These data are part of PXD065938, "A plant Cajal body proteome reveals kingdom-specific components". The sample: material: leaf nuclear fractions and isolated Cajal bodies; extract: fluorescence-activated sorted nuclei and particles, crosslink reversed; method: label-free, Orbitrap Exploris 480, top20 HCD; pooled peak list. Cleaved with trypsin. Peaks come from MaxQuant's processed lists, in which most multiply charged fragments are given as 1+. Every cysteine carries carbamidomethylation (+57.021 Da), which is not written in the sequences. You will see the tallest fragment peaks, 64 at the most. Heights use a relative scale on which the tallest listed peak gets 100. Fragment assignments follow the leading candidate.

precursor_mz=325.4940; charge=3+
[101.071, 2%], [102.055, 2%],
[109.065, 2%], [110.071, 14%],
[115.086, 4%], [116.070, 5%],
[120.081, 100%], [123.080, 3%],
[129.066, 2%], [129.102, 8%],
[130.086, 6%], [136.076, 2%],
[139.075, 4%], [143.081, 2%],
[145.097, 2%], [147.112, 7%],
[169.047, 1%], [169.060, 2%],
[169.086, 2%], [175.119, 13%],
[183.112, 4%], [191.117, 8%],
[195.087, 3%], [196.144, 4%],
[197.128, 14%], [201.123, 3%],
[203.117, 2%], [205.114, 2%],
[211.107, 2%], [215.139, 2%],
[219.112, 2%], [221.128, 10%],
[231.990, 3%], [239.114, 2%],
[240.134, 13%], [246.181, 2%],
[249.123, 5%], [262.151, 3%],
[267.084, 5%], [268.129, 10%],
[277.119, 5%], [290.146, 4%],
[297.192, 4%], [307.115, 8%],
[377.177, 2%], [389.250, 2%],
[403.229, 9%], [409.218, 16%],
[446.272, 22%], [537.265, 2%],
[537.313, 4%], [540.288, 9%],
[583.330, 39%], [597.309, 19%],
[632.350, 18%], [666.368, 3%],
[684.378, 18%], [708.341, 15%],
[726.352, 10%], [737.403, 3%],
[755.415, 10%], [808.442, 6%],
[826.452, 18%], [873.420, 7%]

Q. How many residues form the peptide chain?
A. A total of 8 residues.

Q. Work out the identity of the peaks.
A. imm E at 102.055; imm H at 110.071; imm F at 120.081; y_1+ at 175.119; int GH at 195.087; a_2+ at 221.128; b_2+ at 249.123; int FE at 277.119; y_2+ at 290.146; y_3+ at 403.229; y_4+ at 540.288; y_5+ at 597.309; y_6-H2O+ at 708.341; y_6+ at 726.352; y_7+ at 873.420

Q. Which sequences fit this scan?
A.
1. TFEGHLDR, 99%

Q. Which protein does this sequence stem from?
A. U4/U6 small nuclear ribonucleoprotein PRP4-like protein (LOC104233160, A0A1U7XEB7, Nicotiana sylvestris), residues 361 to 368; it is shared, with other genes numbering 1.